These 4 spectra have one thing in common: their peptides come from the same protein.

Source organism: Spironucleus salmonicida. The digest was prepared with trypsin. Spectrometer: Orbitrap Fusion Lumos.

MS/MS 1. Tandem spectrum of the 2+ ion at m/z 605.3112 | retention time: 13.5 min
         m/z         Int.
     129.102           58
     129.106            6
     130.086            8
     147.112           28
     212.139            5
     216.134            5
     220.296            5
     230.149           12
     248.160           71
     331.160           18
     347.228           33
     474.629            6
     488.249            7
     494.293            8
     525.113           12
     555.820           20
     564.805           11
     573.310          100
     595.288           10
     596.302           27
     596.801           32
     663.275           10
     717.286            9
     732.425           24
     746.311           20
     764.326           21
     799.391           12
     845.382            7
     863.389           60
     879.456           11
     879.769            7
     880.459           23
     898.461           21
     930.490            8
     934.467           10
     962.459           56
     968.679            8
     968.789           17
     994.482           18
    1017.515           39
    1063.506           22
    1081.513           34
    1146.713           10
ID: KSDM[Oxidation]GQTVVTK, probability 0.99
Peak identities: 129.102 is y1-H2O+ | 130.086 is y1-NH3+ | 147.112 is y1+ | 216.134 is b2+ | 230.149 is y2-H2O+ | 248.160 is y2+ | 331.160 is b3+ | 347.228 is y3+ | 573.310 is precursor-CH4SO++ | 596.302 is precursor-H2O++ | 596.801 is precursor-NH3++ | 663.275 is b6+ | 732.425 is y7+ | 746.311 is b7-H2O+ | 764.326 is b7+ | 799.391 is b8-CH4SO+ | 845.382 is b8-H2O+ | 863.389 is b8+ | 879.456 is y8+ | 898.461 is b9-CH4SO+ | 930.490 is y9-CH4SO+ | 934.467 is a9+ | 962.459 is b9+ | 994.482 is y9+ | 1017.515 is y10-CH4SO+ | 1063.506 is b10+ | 1081.513 is y10+

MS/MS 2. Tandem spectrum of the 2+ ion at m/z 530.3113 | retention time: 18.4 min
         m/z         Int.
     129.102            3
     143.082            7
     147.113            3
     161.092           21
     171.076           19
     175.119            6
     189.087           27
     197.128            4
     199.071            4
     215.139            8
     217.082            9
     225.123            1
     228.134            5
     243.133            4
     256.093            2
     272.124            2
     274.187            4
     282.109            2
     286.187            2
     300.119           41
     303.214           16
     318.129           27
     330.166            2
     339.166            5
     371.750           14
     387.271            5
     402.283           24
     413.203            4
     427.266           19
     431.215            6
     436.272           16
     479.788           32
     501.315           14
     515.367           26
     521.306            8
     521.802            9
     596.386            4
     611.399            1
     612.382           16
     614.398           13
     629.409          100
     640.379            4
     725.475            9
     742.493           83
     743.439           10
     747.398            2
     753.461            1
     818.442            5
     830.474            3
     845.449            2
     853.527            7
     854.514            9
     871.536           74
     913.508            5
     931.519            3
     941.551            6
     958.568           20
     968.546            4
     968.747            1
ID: TSELNLVRK, probability 0.99
Peak identities: 129.102 is y1-H2O+ | 147.113 is y1+ | 161.092 is a2+ | 171.076 is b2-H2O+ | 189.087 is b2+ | 199.071 is internal SE-H2O | 215.139 is internal EL-CO | 217.082 is internal SE | 225.123 is internal EL-H2O | 228.134 is internal LN | 243.133 is internal EL | 286.187 is y2-NH3+ | 300.119 is b3-H2O+ | 303.214 is y2+ | 318.129 is b3+ | 330.166 is internal SEL | 371.750 is y6++ | 402.283 is y3+ | 413.203 is b4-H2O+ | 427.266 is y7-H2O++ | 431.215 is b4+ | 436.272 is y7++ | 479.788 is y8++ | 515.367 is y4+ | 521.306 is precursor-H2O++ | 521.802 is precursor-NH3++ | 612.382 is y5-NH3+ | 629.409 is y5+ | 742.493 is y6+ | 853.527 is y7-H2O+ | 854.514 is y7-NH3+ | 871.536 is y7+ | 913.508 is b8+ | 958.568 is y8+

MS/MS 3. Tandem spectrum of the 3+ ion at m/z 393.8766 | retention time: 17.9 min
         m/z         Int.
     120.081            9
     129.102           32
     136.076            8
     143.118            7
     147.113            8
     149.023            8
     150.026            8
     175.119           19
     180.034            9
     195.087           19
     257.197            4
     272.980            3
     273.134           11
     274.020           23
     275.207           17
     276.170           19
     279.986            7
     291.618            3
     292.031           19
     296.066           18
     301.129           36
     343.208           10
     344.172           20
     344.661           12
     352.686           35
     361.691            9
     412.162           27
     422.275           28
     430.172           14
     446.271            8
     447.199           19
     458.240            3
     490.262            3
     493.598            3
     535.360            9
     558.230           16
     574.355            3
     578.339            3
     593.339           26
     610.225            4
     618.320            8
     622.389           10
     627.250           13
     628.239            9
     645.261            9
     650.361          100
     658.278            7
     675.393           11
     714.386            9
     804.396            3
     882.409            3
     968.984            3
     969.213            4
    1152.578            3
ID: HYEQSLFKK, probability 0.99
Peak identities: 120.081 is Imm-F | 129.102 is y1-H2O+ | 136.076 is Imm-Y | 147.113 is y1+ | 257.197 is y2-H2O+ | 273.134 is a2+ | 275.207 is y2+ | 301.129 is b2+ | 412.162 is b3-H2O+ | 422.275 is y3+ | 430.172 is b3+ | 535.360 is y4+ | 558.230 is b4+ | 622.389 is y5+ | 627.250 is b5-H2O+ | 628.239 is b5-NH3+ | 645.261 is b5+

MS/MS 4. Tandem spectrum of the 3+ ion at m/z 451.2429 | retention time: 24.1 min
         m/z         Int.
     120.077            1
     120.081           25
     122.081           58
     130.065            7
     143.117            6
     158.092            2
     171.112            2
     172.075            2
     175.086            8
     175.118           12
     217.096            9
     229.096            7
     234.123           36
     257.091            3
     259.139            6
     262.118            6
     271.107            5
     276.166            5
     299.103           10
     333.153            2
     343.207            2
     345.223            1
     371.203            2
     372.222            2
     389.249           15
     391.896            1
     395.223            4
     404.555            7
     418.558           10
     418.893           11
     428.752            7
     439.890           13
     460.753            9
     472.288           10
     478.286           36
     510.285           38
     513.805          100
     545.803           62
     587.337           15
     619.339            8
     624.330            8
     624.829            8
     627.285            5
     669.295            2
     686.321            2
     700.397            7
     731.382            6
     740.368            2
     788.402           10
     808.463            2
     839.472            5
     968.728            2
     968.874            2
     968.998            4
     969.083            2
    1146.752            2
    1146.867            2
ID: NFAVRDIM[Oxidation]ITR, probability 0.99
Peak identities: 120.081 is Imm-F | 158.092 is y1-NH3+ | 175.118 is y1+ | 234.123 is a2+ | 259.139 is y2-NH3+ | 262.118 is b2+ | 276.166 is y2+ | 333.153 is b3+ | 371.203 is internal VRD | 372.222 is y3-NH3+ | 389.249 is y3+ | 428.752 is y7-CH4SO++ | 460.753 is y7++ | 472.288 is y4-CH4SO+ | 478.286 is y8-CH4SO++ | 510.285 is y8++ | 513.805 is y9-CH4SO++ | 545.803 is y9++ | 587.337 is y10-CH4SO++ | 619.339 is y10++ | 686.321 is b6-NH3+ | 700.397 is y6-CH4SO+

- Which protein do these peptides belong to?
  Ribosomal protein S3a (SS50377_11119, V6M581).

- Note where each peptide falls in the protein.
  KSDMGQTVVTK (38-48), HYEQSLFKK (107-115), TSELNLVRK (157-165), NFAVRDIMITR (203-213).

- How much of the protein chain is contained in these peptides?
  That is 40 of 245 residues, so 16%.